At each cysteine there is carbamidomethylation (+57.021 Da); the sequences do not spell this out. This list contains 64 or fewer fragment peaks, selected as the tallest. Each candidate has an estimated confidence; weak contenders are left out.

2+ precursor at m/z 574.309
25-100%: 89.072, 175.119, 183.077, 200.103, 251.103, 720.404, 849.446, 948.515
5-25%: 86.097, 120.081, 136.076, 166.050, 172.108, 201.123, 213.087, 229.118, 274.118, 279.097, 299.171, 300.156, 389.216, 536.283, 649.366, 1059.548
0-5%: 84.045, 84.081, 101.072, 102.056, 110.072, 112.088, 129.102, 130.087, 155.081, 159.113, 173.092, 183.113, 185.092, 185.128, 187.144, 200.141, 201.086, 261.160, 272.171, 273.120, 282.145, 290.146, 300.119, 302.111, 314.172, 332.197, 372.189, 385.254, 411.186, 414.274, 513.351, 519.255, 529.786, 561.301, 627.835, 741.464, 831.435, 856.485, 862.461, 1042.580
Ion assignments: 200.103 is b2, 948.515 is y8, 849.446 is y7, 183.077 is b2-17, 175.119 is y1, 720.404 is y6, 86.097 is imm(L/I), 649.366 is y5, 536.283 is y4, 299.171 is b3, 229.118 is VE internal, 172.108 is a2, 389.216 is y3, 300.156 is VEA internal, 201.123 is VE-28 internal, 1059.548 is y9-17, 120.081 is imm(F), 290.146 is y2, 831.435 is y7-18, 411.186 is b4-17, 529.786 is y9-18^2+, 273.120 is y2-17, 201.086 is EA internal, 84.045 is imm(E-18), 101.072 is imm(Q), 282.145 is b3-17, 173.092 is EA-28 internal, 372.189 is y3-17, 314.172 is EAL internal, 519.255 is y4-17, 261.160 is LF internal, 112.088 is imm(R-17), 332.197 is ALF internal, 102.056 is imm(E), 185.128 is AL internal
Candidate peptides: {"AQVEALFVDR": "high"}
Mods: none
Molecular formula: C51H82N14O16
Intensity explained: 71%
Bond coverage: 8 of 9
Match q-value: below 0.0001
Species: Myxococcus xanthus
Precursor neutral mass: 1146.603 Da
Probably co-isolated: DYADPDSVDDIKLPR/3 at m/z 573.61, with 272.171 is y2, 279.097 is b2, 385.254 is y3, 513.351 is y4, 741.464 is y6, 856.485 is y7

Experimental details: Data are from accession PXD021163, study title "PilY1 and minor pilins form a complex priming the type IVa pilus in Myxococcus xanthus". Material from Myxococcus xanthus DK 1622 was analysed. The sample: strain: DK1622 derivative. Protein digestion was performed with trypsin. The mass spectrometer used for acquisition was Q Exactive.